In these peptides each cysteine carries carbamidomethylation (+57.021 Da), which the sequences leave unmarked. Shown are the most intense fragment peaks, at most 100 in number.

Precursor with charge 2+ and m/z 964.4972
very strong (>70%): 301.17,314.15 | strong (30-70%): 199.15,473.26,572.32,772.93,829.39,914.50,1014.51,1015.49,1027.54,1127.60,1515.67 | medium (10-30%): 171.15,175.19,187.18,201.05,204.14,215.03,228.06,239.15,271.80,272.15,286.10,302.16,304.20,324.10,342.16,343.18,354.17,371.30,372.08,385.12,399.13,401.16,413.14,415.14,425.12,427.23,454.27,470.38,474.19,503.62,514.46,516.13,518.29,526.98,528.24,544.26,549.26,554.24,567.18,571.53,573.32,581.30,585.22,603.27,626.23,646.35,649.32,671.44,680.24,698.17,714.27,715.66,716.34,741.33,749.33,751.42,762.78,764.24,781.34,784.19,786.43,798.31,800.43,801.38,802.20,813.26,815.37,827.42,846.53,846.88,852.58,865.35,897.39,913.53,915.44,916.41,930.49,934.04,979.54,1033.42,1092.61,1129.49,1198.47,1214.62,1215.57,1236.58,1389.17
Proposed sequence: VVDVGEDSLTIEVVGDPGK
Assignment confidence: 99%
Mods: none; Calculated mass: 1926.9786 Da; Share of listed intensity explained: 37%; Protein's organism: Trichodesmium erythraeum; Precursor neutral mass: 1926.980 Da
Assignments: 171.15 = a2, 199.15 = b2, 204.14 = y2, 286.10 = a3, 301.17 = y3, 314.15 = b3, 399.13 = y4-NH3, 413.14 = b4, 470.38 = b5, 473.26 = y5, 474.19 = y5 isotope, 554.24 = y6-H2O, 572.32 = y6, 573.32 = y6 isotope, 581.30 = b6-H2O, 671.44 = y7, 714.27 = b7, 800.43 = y8, 801.38 = b8, 913.53 = y9, 914.50 = b9, 915.44 = b9 isotope, 1014.51 = y10, 1127.60 = y11, 1214.62 = y12, 1215.57 = y12 isotope, 1515.67 = y15

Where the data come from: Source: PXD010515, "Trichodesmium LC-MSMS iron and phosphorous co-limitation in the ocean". The sample comes from Trichodesmium erythraeum IMS101. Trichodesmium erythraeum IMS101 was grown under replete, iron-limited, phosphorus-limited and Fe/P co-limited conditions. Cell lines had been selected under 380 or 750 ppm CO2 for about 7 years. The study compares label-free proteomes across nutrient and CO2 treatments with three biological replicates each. Experimental condition: strain: IMS101. The proteins were cleaved with trypsin. These spectra were measured on Orbitrap Fusion. The fragment scans are low resolution (about ±0.5 m/z).